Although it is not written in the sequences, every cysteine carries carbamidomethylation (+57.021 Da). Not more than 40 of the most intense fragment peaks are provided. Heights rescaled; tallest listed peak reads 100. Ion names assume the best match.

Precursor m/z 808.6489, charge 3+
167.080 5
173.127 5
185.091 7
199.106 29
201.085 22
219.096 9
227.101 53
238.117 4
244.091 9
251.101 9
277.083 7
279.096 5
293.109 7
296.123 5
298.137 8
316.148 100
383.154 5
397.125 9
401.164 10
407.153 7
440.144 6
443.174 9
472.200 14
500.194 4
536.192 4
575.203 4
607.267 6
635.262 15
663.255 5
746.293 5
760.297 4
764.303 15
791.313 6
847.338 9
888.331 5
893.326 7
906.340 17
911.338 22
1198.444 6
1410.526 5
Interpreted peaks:
m/z 219.096: y2
m/z 316.148: y3
m/z 185.091: b2
m/z 401.164: b4
m/z 472.200: b5
m/z 635.262: b6
m/z 764.303: b7
m/z 911.338: b8
m/z 1410.526: b13
m/z 201.085: y2-H2O
m/z 298.137: y3-H2O
m/z 167.080: b2-H2O
m/z 383.154: b4-H2O
m/z 746.293: b7-H2O
m/z 847.338: b8-CH4SO
m/z 893.326: b8-H2O
m/z 607.267: a6
m/z 199.106: internal-EP-CO
m/z 227.101: internal-EP
m/z 244.091: internal-QD
m/z 251.101: internal-DY-CO
m/z 277.083: internal-EM(ox)
m/z 279.096: internal-DY
m/z 293.109: internal-YE
m/z 407.153: internal-YQD
m/z 440.144: internal-YEM(ox)
m/z 443.174: internal-PSEE
m/z 500.194: internal-PSEEG
m/z 536.192: internal-QDYE
m/z 663.255: internal-PSEEGY
Assignment: PSSEAYEM(ox)PSEEGYQDYEPEA, 0.90
Monoisotopic mass: 2422.9271 Da
Mass error: -0.9 ppm
Share of listed intensity explained: 87%
Backbone bonds with an ion: 9 of 20
From protein: Alpha-synuclein (Snca, P37377)
Location: 120-140
Taxon: Rattus norvegicus
Precursor neutral mass: 2422.925 Da
Termini: one end was not made by the enzyme

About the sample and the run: The study covers Macaca mulatta and Rattus norvegicus. The protein sample was treated with trypsin for digestion. The instrument used was Q Exactive.